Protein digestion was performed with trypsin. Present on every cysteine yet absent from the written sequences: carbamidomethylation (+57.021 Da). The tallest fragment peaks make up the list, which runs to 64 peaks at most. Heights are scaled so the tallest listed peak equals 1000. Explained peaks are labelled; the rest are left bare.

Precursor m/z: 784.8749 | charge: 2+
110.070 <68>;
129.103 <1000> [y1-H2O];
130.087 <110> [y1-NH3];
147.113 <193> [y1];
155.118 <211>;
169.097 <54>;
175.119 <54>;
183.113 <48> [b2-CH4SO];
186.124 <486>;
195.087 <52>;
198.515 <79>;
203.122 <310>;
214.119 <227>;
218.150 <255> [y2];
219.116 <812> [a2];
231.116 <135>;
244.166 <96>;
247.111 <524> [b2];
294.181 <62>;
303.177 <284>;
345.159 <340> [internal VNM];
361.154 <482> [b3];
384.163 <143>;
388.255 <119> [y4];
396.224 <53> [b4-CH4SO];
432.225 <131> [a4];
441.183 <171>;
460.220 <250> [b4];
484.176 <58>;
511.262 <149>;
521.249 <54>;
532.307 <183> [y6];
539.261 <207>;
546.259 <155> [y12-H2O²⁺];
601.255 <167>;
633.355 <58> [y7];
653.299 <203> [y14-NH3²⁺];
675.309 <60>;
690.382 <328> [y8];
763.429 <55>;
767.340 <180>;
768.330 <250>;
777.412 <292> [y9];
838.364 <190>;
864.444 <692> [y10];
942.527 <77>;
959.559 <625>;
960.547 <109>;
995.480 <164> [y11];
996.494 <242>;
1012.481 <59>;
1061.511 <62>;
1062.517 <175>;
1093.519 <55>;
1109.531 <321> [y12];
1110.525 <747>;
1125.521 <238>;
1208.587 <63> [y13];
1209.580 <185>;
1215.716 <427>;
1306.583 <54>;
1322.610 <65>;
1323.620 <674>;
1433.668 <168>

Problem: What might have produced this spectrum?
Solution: M(ox)VNVNMSSGTGSGIAK
Match confidence: 99%
Close rivals: nothing close

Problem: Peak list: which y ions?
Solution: y1, y2, y4, y6, y7, y8, y9, y10, y11, y12 and y13.

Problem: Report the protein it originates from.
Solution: F-actin-capping protein subunit alpha (SMACR_06334, A0A8S8ZZZ7), residues 198 to 213.

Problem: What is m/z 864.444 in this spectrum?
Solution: The ion y10 accounts for m/z 864.444: the last 10 residues (SSGTGSGIAK), charge 1+.